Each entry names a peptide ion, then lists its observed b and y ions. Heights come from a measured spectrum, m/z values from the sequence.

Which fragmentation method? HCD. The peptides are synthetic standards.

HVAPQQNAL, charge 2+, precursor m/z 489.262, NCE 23
	132.102;7.0 y1
	203.139;12.0 y2
	237.135;5.0 b2
	267.145;8.0 b5^2
	308.172;18.0 b3
	317.182;6.0 y3
	331.174;16.0 b6^2
	388.196;66.0 b7^2
	423.714;100.0 b8^2
	445.241;3.0 y4
	533.283;29.0 b5
	661.342;20.0 b6
	670.352;6.0 y6
	775.385;19.0 b7
	846.422;13.0 b8

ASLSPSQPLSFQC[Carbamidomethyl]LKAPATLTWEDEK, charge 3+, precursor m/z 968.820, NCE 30
	147.113;6.0 y1
	159.076;15.0 b2
	272.160;9.0 b3
	276.155;13.0 y2
	359.193;29.0 b4
	391.182;13.0 y3
	520.225;15.0 y4
	543.277;2.0 b6
	595.290;6.0 y10^2
	671.336;3.0 b7
	706.304;17.0 y5
	807.352;20.0 y6
	831.414;3.0 y14^2
	920.436;7.0 y7
	968.505;7.0 b10
	968.977;38.0 y16^2
	1012.493;18.0 y17^2
	1021.484;8.0 y8
	1069.035;5.0 y18^2
	1117.562;100.0 y19^2
	1181.591;3.0 y20^2
	1189.573;57.0 y10
	1225.107;16.0 y21^2
	1260.611;32.0 y11
	1273.633;49.0 y22^2
	1317.149;10.0 y23^2
	1388.706;12.0 y12
	1501.790;2.0 y13
	1661.820;2.0 y14

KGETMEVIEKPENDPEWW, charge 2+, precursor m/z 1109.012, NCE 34
	186.124;9.0 b2
	205.097;21.0 y1
	315.166;31.0 b3
	391.176;76.0 y2
	416.214;16.0 b4
	547.254;27.0 b5
	617.272;69.0 y4
	621.824;4.0 b11^2
	676.297;59.0 b6
	686.345;5.0 b12^2
	743.366;8.0 b13^2
	775.365;100.0 b7
	800.880;40.0 b14^2
	849.406;6.0 b15^2
	888.450;65.0 b8
	913.927;26.0 b16^2
	1006.967;13.0 b17^2
	1017.492;60.0 b9
	1072.437;28.0 y8
	1145.587;44.0 b10
	1200.532;13.0 y9
	1242.640;4.0 b11
	1329.575;9.0 y10
	1371.682;6.0 b12
	1442.659;5.0 y11
	1600.752;5.0 b14